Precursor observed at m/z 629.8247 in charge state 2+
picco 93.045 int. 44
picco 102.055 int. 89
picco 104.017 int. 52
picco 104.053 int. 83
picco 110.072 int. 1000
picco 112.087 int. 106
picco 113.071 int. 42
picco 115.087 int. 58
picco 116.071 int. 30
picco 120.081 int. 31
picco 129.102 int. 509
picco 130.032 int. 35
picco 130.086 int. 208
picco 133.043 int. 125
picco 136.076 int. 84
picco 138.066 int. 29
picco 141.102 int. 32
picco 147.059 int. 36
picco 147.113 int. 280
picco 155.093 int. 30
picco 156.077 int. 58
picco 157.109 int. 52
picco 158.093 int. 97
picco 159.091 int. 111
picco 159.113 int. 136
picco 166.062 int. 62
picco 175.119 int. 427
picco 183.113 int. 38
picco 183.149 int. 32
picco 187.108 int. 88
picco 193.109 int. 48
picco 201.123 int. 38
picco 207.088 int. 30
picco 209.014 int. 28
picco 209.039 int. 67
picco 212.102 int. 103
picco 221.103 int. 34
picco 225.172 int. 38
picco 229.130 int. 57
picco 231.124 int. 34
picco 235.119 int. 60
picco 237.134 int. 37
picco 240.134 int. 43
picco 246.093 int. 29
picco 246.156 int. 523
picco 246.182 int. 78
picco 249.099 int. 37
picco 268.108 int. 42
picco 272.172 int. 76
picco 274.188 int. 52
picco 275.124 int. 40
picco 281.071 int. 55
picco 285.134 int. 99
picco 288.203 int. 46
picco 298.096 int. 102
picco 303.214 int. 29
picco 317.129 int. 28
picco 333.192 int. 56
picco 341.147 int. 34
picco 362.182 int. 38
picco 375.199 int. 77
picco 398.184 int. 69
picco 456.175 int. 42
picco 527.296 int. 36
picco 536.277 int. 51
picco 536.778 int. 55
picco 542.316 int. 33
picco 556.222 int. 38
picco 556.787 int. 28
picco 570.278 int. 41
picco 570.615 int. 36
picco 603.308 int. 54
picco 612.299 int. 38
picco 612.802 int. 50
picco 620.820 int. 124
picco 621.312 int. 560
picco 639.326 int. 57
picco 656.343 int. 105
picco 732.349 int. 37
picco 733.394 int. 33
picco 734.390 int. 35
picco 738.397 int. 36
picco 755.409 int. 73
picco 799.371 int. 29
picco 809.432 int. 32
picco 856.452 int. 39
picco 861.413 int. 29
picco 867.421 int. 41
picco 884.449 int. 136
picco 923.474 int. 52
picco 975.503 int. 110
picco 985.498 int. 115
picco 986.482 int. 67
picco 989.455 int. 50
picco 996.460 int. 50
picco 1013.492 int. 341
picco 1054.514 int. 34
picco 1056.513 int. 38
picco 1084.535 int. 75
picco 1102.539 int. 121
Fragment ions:
* 102.055 = immonium E
* 112.087 = immonium R-NH3
* 157.109 = y1-H2O
* 158.093 = y1-NH3
* 175.119 = y1
* 229.130 = y2-NH3
* 246.156 = y2
* 375.199 = y3
* 527.296 = b4
* 603.308 = y5
* 620.820 = prec-H2O++
* 621.312 = prec-NH3++
* 656.343 = b5
* 732.349 = y6
* 755.409 = b6
* 856.452 = a7
* 867.421 = b7-NH3
* 884.449 = b7
* 985.498 = a8
* 989.455 = y8
* 996.460 = b8-NH3
* 1013.492 = b8
* 1084.535 = b9
* 1102.539 = y9
Top candidate: RLQEEVEEAR
Conf.: 99%
Modifications: none
Formula: C51H87N17O20
Monoisotopic mass: 1257.6313 Da
Explained intensity: 37%
Backbone bonds with an ion: 8 of 9
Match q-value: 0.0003
Measured neutral mass: 1257.635 Da
Residues whose order the peaks leave open: Q3-E4

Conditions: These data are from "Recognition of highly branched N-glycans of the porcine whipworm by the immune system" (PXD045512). Sample source (organism): Trichuris suis. Proteins were proteolysed with trypsin. Measurements were performed with Q Exactive as the instrument.